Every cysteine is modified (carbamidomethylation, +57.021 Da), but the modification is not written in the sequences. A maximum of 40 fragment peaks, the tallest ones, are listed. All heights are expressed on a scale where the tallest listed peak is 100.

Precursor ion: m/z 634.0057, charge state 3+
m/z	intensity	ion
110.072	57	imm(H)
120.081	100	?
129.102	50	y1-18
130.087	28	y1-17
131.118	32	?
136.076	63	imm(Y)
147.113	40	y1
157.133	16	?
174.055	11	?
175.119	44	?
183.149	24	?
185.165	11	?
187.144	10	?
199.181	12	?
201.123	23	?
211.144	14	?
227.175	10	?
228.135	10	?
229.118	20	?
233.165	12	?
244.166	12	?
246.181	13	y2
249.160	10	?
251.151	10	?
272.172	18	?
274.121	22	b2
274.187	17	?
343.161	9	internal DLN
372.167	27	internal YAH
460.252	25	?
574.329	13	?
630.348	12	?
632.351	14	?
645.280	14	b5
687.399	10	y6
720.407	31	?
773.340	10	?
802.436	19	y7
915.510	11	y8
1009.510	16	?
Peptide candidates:
* LCYAHIQVIDLNDVVK (99%)
PTMs: only the fixed ones | Formula: C85H138N22O25S | Theoretical neutral mass: 1898.9924 Da | Mass error: +1.5 ppm | Cleavages seen: 7 of 15 | Measured neutral mass: 1898.995 Da | Order taken from the database: L1-C2, Y3-H5, I6-V8, L11-V14

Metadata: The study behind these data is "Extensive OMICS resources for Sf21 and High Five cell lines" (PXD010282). Species listed for the study: Spodoptera frugiperda and Trichoplusia ni. Sample conditions: strain: Sf21; material: cells; extract: tryptic peptides, high pH reversed-phase prefractionated; method: MaxQuant Andromeda peak list, HCD FTMS. For digestion, trypsin was used. Processing: isotope clusters collapsed and converted to charge 1; other peaks left as measured.